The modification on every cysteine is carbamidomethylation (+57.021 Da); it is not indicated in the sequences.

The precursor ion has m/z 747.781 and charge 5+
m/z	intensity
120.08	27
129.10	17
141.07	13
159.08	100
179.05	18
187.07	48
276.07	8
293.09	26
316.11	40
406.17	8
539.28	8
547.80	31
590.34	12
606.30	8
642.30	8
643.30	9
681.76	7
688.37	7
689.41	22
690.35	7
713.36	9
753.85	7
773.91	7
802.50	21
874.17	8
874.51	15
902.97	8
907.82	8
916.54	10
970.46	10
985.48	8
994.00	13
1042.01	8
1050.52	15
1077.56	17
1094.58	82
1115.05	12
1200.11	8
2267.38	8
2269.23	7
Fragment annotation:
m/z 179.05: y1
m/z 293.09: y2
m/z 406.17: y3
m/z 642.30: y5
m/z 1094.58: y9
m/z 547.80: y9 2+
m/z 187.07: b2
m/z 316.11: b3
m/z 713.36: b6
m/z 970.46: b8
m/z 1077.56: b27 3+
m/z 276.07: y2-NH3
m/z 539.28: y9-NH3 2+
m/z 773.91: y13-NH3 2+
m/z 159.08: a2
m/z 590.34: PNKIH internal
m/z 689.41: PNKIHV internal
m/z 120.08: immonium F
Call: DAEIQRQEFSTFLKTFTEENLIPNKIHVINC (probable, 90%)
Modifications: only the fixed ones
Molecular formula: C166H260N44O52S
Monoisotopic mass: 3733.8774 Da
Intensity explained: 68%
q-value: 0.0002
Protein match: Biorientation of chromosomes in cell division protein 1-like 1 isoform X1 (LOC113494958, A0A7E5VM79)

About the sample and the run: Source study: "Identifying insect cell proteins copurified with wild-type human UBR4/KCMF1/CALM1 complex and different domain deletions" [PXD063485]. Species: Trichoplusia ni. Proteins were proteolysed with Asp-N. Fragmentation was carried out by HCD, with Orbitrap Exploris 480 as the instrument.